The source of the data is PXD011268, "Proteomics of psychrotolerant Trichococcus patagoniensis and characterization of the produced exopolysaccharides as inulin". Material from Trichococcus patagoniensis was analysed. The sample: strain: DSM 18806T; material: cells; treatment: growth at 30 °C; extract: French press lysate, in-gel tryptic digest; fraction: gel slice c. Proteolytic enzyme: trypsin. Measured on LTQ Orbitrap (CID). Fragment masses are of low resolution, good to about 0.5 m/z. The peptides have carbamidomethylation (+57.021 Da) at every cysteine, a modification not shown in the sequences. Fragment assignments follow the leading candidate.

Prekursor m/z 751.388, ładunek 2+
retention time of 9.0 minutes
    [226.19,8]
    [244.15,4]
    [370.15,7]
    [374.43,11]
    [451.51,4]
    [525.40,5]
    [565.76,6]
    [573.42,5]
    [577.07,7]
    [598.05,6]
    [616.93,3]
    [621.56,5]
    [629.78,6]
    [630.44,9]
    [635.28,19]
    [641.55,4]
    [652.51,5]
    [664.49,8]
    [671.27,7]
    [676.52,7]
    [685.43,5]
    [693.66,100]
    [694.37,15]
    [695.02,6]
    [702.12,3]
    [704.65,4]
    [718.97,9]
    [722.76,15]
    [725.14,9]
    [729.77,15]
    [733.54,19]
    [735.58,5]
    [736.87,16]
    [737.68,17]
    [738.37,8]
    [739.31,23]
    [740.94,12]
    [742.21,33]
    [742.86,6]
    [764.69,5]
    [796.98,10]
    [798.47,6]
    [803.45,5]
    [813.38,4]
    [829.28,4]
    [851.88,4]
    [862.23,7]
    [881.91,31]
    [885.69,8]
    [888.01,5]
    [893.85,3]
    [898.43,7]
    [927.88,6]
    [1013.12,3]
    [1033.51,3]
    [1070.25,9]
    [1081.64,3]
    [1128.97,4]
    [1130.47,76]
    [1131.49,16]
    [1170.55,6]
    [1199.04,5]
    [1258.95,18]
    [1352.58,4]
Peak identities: {"y3": 374.43, "y7": 704.65, "y11": 1130.47, "y12": 1258.95, "b2": 244.15, "b6": 685.43, "b7": 798.47, "b8": 885.69, "b13++": 664.49, "b2-H2O": 226.19, "b4-H2O": 451.51, "precursor-H2O++": 742.21, "y11 M+1": 1131.49}
Rank 1: DKKPSELSGGEAQR
Match probability: 99%
Runners-up: none close
PTMs: none | Monoisotopic mass: 1500.7532 Da | Bonds covered: 7 of 13 | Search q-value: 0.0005 | Protein match: ABC-type quaternary amine transporter (C8U37_1356, A0A2T5I7J2) | Position in protein: 130-143 | Measured neutral mass: 1500.761 Da | Stretches of unproven order: D1-K2, P4-E6, G9-E11, A12-Q13